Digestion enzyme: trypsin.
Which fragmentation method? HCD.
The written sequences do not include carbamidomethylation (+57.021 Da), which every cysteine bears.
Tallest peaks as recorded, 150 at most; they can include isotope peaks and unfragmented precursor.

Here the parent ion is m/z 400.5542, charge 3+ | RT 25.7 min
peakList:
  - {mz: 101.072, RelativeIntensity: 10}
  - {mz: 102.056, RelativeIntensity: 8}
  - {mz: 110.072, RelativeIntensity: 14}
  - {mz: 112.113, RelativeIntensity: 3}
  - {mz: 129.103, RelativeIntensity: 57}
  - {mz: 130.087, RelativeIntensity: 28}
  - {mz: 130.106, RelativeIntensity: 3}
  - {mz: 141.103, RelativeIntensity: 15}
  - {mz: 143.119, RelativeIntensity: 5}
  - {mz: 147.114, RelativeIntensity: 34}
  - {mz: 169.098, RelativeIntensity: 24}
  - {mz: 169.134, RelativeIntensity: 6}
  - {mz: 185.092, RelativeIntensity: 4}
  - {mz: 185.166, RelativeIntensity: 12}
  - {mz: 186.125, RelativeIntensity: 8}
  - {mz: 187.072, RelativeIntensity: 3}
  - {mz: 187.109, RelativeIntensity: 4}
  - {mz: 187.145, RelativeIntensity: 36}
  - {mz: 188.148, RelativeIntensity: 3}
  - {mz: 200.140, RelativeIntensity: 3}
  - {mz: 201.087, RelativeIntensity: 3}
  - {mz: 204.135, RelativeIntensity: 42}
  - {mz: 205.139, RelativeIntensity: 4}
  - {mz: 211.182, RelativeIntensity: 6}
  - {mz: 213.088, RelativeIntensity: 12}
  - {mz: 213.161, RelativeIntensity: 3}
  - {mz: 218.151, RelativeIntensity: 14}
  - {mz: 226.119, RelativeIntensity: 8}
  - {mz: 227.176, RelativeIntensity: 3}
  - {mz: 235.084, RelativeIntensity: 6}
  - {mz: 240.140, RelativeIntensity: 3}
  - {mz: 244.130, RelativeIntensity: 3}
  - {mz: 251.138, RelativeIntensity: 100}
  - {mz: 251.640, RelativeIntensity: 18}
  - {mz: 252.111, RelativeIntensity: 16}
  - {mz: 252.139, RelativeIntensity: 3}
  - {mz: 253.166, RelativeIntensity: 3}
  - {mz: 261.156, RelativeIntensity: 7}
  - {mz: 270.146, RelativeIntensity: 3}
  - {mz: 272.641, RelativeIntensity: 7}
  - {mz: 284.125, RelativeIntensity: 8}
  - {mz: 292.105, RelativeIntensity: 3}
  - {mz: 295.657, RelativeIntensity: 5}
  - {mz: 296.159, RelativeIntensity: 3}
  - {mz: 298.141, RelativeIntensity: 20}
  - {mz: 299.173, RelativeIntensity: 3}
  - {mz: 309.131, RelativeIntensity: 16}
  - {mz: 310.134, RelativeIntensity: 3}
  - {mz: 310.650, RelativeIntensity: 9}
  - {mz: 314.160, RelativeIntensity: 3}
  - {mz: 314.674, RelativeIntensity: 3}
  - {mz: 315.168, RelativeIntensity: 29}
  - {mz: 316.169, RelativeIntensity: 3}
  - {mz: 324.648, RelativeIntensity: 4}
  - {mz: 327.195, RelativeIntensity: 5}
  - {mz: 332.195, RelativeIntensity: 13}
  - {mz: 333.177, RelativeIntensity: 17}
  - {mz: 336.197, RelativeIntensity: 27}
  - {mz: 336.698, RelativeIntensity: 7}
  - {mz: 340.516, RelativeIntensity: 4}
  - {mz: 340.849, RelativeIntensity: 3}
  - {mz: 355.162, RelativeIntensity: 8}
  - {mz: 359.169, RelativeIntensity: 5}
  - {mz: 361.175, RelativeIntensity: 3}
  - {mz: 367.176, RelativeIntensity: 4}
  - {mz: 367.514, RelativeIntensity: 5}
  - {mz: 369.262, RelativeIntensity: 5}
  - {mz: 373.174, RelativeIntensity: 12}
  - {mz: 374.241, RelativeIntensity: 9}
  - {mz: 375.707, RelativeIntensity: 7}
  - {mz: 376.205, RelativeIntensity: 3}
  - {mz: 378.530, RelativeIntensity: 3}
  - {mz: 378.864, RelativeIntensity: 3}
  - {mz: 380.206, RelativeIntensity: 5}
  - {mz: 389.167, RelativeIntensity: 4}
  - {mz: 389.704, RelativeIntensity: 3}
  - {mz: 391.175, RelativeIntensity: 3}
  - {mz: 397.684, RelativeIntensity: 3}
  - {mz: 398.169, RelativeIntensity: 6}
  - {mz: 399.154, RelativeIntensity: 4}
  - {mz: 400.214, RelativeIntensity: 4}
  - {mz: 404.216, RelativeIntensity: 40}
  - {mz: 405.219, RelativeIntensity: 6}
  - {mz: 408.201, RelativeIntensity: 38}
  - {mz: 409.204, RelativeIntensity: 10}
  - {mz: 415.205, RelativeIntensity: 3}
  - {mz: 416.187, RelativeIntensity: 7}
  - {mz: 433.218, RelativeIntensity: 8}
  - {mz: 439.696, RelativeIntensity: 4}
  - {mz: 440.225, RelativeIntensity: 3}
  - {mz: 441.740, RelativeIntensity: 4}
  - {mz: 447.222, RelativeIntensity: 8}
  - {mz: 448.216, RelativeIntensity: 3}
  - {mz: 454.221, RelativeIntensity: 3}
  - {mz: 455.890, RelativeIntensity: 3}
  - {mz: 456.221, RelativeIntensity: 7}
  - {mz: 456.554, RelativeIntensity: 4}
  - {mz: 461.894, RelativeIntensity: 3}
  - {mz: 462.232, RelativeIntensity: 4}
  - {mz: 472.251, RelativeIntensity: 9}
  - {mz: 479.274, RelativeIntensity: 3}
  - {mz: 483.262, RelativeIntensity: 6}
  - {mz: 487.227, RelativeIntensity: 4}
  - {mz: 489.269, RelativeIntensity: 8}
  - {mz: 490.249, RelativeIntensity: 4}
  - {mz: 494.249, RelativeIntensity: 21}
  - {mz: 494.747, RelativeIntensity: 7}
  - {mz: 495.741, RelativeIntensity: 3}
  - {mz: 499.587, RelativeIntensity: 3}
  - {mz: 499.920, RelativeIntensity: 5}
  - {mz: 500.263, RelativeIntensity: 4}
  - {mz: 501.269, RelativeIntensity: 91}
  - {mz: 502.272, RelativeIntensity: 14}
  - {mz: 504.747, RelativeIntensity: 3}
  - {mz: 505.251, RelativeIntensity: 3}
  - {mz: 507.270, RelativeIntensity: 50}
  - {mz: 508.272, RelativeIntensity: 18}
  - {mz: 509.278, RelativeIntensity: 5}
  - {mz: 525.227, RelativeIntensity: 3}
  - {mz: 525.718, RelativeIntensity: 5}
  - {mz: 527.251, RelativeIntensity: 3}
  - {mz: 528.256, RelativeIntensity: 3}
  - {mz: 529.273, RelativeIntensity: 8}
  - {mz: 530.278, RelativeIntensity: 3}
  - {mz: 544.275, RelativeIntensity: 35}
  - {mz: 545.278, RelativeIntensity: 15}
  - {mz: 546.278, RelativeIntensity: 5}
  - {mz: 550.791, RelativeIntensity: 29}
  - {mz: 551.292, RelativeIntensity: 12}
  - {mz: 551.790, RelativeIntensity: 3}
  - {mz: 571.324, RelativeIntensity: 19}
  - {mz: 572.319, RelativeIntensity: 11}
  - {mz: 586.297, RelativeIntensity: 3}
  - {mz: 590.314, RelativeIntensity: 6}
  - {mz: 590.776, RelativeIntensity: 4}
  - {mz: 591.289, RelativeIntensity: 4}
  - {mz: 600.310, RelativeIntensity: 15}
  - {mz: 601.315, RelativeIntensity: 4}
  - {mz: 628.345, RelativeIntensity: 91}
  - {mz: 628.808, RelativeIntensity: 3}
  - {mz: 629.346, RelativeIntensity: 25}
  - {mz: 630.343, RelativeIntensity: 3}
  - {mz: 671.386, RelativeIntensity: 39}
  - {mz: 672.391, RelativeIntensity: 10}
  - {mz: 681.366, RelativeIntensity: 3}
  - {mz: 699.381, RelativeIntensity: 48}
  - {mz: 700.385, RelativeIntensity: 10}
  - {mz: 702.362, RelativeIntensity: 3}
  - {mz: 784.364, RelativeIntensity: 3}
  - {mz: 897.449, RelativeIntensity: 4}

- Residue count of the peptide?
  The peptide is 12 residues long.

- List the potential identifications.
  VIRSDGAPAEGK
Confidence: confident, 99%

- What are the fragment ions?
  251.138: y_5++; 501.269: y_5; 628.345: b_6; 129.103: y_1-H2O; 699.381: b_7; 204.135: y_2; 404.216: y_4; 671.386: a_7; 147.114: y_1; 315.168: y_7++; 550.791: y_11++; 130.087: y_1-NH3; 629.346: b_6 isotope; 169.098: int. AP; 494.249: y_10++; 298.141: int. PAE; 571.324: b_5; 251.640: y_5++ isotope; 333.177: y_3; 141.103: int. AP-CO; 502.272: y_5 isotope; 185.166: a_2; 551.292: y_11++ isotope; 700.385: b_7 isotope; 672.391: a_7 isotope; 472.251: int. IRSD; 355.162: int. PAEG; 186.125: y_2-H2O; 226.119: int. GAP; 102.056: immonium E; 494.747: y_10++ isotope; 405.219: y_4 isotope; 483.262: y_5-H2O; 369.262: b_3; 359.169: int. RSD; 205.139: y_2 isotope; 490.249: b_10-NH3++; 187.109: y_2-NH3; 314.674: b_6++; 130.106: y_1-H2O isotope; 187.072: int. EG; 213.161: b_2; 551.790: y_11++ 2nd isotope; 681.366: b_7-H2O; 252.139: y_5++ 2nd isotope; 201.087: int. AE